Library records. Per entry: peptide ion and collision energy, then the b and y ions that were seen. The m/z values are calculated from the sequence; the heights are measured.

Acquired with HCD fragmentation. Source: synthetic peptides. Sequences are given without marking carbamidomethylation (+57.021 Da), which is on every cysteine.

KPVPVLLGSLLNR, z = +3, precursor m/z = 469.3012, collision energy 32
175.12 8 y1
201.63 1 y3++
211.64 1 b4++
226.15 3 b2
258.17 2 y4++
261.18 1 b5++
289.16 11 y2
301.68 1 y5++
317.72 2 b6++
325.22 17 b3
330.20 1 y6++
374.26 1 b7++
386.74 1 y7++
402.25 43 y3
402.77 1 b8++
422.28 8 b4
446.29 1 b9++
515.33 18 y4
521.34 51 b5
602.36 25 y5
634.43 84 b6
659.38 100 y6
747.51 7 b7
772.47 22 y7
804.53 4 b8
885.55 2 y8
891.57 4 b9
1004.65 1 b10

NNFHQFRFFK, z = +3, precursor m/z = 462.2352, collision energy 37
147.11 56 y1
229.09 33 b2
294.18 21 y2
299.18 3 y4++
372.71 10 y5++
376.16 5 b3
436.74 20 y6++
472.73 5 b7++
505.27 82 y7++
513.22 2 b4
546.26 6 b8++
578.81 10 y8++
597.35 15 y4
635.83 2 y9++
744.42 90 y5
872.48 100 y6
1009.54 13 y7

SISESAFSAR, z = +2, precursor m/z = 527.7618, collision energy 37
175.12 12 y1
201.12 22 b2
246.16 3 y2
333.19 7 y3
417.20 1 b4
480.26 14 y4
551.29 13 y5
638.33 45 y6
767.37 14 y7
854.40 100 y8

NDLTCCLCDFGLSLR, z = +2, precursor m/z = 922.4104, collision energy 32
175.12 27 y1
230.08 88 b2
288.20 15 y2
343.16 64 b3
375.24 45 y3
444.21 33 b4
488.32 11 y4
545.34 46 y5
604.24 6 b5
620.79 3 y10++
692.41 66 y6
700.81 6 y11++
751.33 4 y12++
807.44 35 y7
967.47 100 y8
1080.55 60 y9
1240.58 77 y10
1400.61 95 y11
1501.66 80 y12
1614.74 5 y13

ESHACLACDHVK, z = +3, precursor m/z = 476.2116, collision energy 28
147.11 15 y1
192.12 3 y3++
217.08 3 b2
246.18 10 y2
249.64 2 y4++
293.11 6 b5++
329.65 18 y5++
349.65 8 b6++
354.14 4 b3
365.17 12 y6++
383.24 13 y3
385.17 2 b7++
421.71 2 y7++
425.18 6 b4
498.27 24 y4
501.73 7 y8++
537.25 10 y9++
585.21 34 b5
591.23 9 b10++
605.78 18 y10++
640.76 4 b11++
649.29 7 y11++
658.30 100 y5
698.29 22 b6
729.33 51 y6
769.33 7 b7
842.42 5 y7
1073.49 2 y9

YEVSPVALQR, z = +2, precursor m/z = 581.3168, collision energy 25
175.12 2 y1
293.11 100 b2
293.69 1 y5++
303.18 4 y2
342.21 22 y6++
385.73 5 y7++
392.18 22 b3
416.26 4 y3
435.26 3 y8++
479.21 14 b4
487.30 7 y4
499.79 1 y9++
576.27 1 b5
586.37 4 y5
675.33 1 b6
683.42 76 y6
746.37 1 b7
770.45 76 y7
859.46 1 b8
869.52 80 y8
987.51 1 b9
998.56 6 y9

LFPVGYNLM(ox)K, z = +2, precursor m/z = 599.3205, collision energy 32
147.11 6 y1
261.16 18 b2
294.15 11 y2
342.67 1 y5++
358.21 2 b3
407.23 6 y3
420.72 2 y7++
457.28 3 b4
469.24 100 y8++
521.28 8 y4
542.78 5 y9++
677.37 47 b6
684.34 7 y5
741.36 98 y6
840.43 37 y7
904.49 1 b8
937.48 56 y8
1084.55 1 y9

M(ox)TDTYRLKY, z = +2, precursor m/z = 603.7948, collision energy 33
182.08 24 y1
249.09 34 b2
310.18 16 y2
364.12 8 b3
392.67 2 b6++
422.24 8 y6++
423.26 3 y3
449.21 1 b7++
465.16 3 b4
479.75 6 y7++
513.26 13 b8++
530.28 6 y8++
579.36 17 y4
742.42 30 y5
784.33 12 b6
843.47 63 y6
897.41 9 b7
958.50 100 y7
1025.51 7 b8
1059.55 37 y8

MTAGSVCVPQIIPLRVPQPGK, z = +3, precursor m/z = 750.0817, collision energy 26
147.11 2 y1
204.13 1 y2
233.10 25 b2
301.19 23 y3
304.13 4 b3
361.15 7 b4
448.19 6 b5
496.31 7 y9++
526.30 7 y5
547.25 4 b6
552.85 4 y10++
609.39 1 y11++
707.29 2 b7
721.95 100 y13++
771.48 25 y14++
781.47 2 y7
806.35 4 b8
851.50 73 y15++
901.03 28 y16++
910.50 1 b17++
944.55 20 y17++
973.06 40 y18++
991.60 32 y9
1008.57 42 y19++
1059.10 9 y20++
1104.69 7 y10
1144.55 1 b11
1217.77 2 y11
1257.63 1 b12
1442.88 15 y13